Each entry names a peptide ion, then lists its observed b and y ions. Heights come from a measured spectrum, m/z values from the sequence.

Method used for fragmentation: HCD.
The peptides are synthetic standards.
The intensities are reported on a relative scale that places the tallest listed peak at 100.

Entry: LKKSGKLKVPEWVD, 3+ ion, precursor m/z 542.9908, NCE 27
<pre>
mz 697.930 abund 100.00 "b12++"
mz 233.113 abund 17.00 "y2"
mz 604.890 abund 17.00 "b11++"
mz 747.464 abund 15.00 "b13++"
mz 134.045 abund 13.00 "y1"
mz 242.186 abund 9.00 "b2"
mz 693.393 abund 7.00 "y12++"
mz 491.842 abund 6.00 "b9++"
mz 321.719 abund 2.00 "b6++"
mz 370.281 abund 2.00 "b3"
mz 540.369 abund 2.00 "b10++"
mz 642.430 abund 2.00 "b6"
mz 645.288 abund 2.00 "y5"
mz 982.677 abund 2.00 "b9"
mz 419.193 abund 1.00 "y3"
mz 457.313 abund 1.00 "b4"
mz 757.440 abund 1.00 "y13++"
</pre>

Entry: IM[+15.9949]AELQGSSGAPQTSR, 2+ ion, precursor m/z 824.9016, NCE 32
<pre>
mz 947.454 abund 100.00 "y10"
mz 1075.513 abund 62.99 "y11"
mz 588.310 abund 54.98 "y5"
mz 1188.597 abund 39.99 "y12"
mz 1388.676 abund 39.99 "y14"
mz 461.206 abund 38.99 "b4"
mz 261.127 abund 35.01 "b2"
mz 332.164 abund 26.00 "b3"
mz 803.401 abund 23.00 "y8"
mz 890.433 abund 22.00 "y9"
mz 716.369 abund 18.99 "y7"
mz 1317.639 abund 14.00 "y13"
mz 659.347 abund 8.00 "y6"
mz 574.291 abund 7.00 "b5"
mz 363.199 abund 6.00 "y3"
mz 175.119 abund 5.00 "y1"
mz 262.151 abund 4.00 "y2"
mz 702.349 abund 4.00 "b6"
mz 491.257 abund 2.00 "y4"
mz 759.371 abund 2.00 "b7"
</pre>

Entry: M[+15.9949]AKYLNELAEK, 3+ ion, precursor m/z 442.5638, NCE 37
<pre>
mz 347.193 abund 100.00 "y3"
mz 147.113 abund 77.00 "y1"
mz 460.277 abund 47.00 "y4"
mz 276.155 abund 38.99 "y2"
mz 510.238 abund 24.00 "b4"
mz 589.319 abund 24.00 "y5"
mz 703.362 abund 14.00 "y6"
mz 219.080 abund 12.00 "b2"
mz 623.322 abund 12.00 "b5"
mz 816.446 abund 6.00 "y7"
mz 737.365 abund 5.00 "b6"
mz 866.408 abund 4.00 "b7"
mz 979.509 abund 2.00 "y8"
mz 230.642 abund 1.00 "y4++"
</pre>

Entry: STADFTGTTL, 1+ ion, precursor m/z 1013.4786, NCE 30
<pre>
mz 375.151 abund 100.00 "b4"
mz 522.219 abund 52.00 "b5"
mz 233.150 abund 43.99 "y2"
mz 189.087 abund 39.99 "b2"
mz 623.267 abund 36.01 "b6"
mz 492.266 abund 33.01 "y5"
mz 260.124 abund 24.00 "b3"
mz 680.289 abund 22.00 "b7"
mz 781.336 abund 11.00 "b8"
</pre>

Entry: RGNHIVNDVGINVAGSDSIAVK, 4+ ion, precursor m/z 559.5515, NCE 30
<pre>
mz 531.776 abund 100.00 "b10++"
mz 645.339 abund 52.98 "b12++"
mz 776.415 abund 46.00 "y8"
mz 847.452 abund 34.01 "y9"
mz 453.731 abund 30.00 "b8++"
mz 588.318 abund 22.00 "b11++"
mz 503.265 abund 18.01 "b9++"
mz 1062.544 abund 9.00 "b10"
mz 719.393 abund 8.00 "y7"
mz 463.585 abund 7.00 "b13+++"
mz 578.316 abund 6.00 "b5"
mz 694.873 abund 6.00 "b13++"
mz 147.113 abund 5.00 "y1"
mz 465.232 abund 5.00 "b4"
mz 517.334 abund 5.00 "y5"
mz 632.361 abund 5.00 "y6"
mz 317.218 abund 4.00 "y3"
mz 339.196 abund 4.00 "b6++"
mz 677.384 abund 4.00 "b6"
mz 906.454 abund 4.00 "b8"
mz 1005.522 abund 4.00 "b9"
mz 246.181 abund 3.00 "y2"
mz 289.662 abund 3.00 "b5++"
mz 829.441 abund 3.00 "y17++"
mz 946.520 abund 2.00 "y10"
mz 354.853 abund 1.00 "b10+++"
mz 392.548 abund 1.00 "b11+++"
mz 396.217 abund 1.00 "b7++"
</pre>

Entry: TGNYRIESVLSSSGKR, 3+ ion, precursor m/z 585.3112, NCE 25
<pre>
mz 621.331 abund 100.00 "y6"
mz 734.416 abund 44.43 "y7"
mz 1020.511 abund 44.43 "b9"
mz 367.711 abund 33.33 "y7++"
mz 534.299 abund 33.33 "y5"
mz 311.169 abund 22.22 "y6++"
mz 510.759 abund 22.22 "b9++"
mz 921.442 abund 22.22 "b8"
mz 447.267 abund 11.11 "y4"
mz 461.225 abund 11.11 "b8++"
</pre>

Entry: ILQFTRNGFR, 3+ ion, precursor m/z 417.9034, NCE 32
<pre>
mz 569.809 abund 100.00 "y9++"
mz 513.267 abund 97.02 "y8++"
mz 175.119 abund 29.00 "y1"
mz 449.238 abund 27.00 "y7++"
mz 227.175 abund 7.00 "b2"
mz 493.252 abund 6.00 "y4"
mz 375.704 abund 5.00 "y6++"
mz 379.209 abund 4.00 "y3"
mz 322.187 abund 2.00 "y2"
</pre>

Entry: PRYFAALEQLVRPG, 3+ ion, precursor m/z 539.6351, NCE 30
<pre>
mz 706.367 abund 100.00 "b6"
mz 428.262 abund 66.02 "y4"
mz 541.346 abund 52.00 "y5"
mz 669.404 abund 50.98 "y6"
mz 819.451 abund 42.99 "b7"
mz 798.447 abund 33.01 "y7"
mz 329.193 abund 30.00 "y3"
mz 948.494 abund 24.00 "b8"
mz 173.092 abund 22.00 "y2"
mz 635.330 abund 18.99 "b5"
mz 722.907 abund 16.00 "b12++"
mz 353.687 abund 14.00 "b6++"
mz 474.751 abund 12.00 "b8++"
mz 1076.552 abund 12.00 "b9"
mz 538.780 abund 8.00 "b9++"
mz 410.229 abund 7.00 "b7++"
mz 564.293 abund 5.00 "b4"
mz 318.169 abund 4.00 "b5++"
mz 911.531 abund 4.00 "y8"
mz 254.161 abund 3.00 "b2"
mz 595.322 abund 3.00 "b10++"
</pre>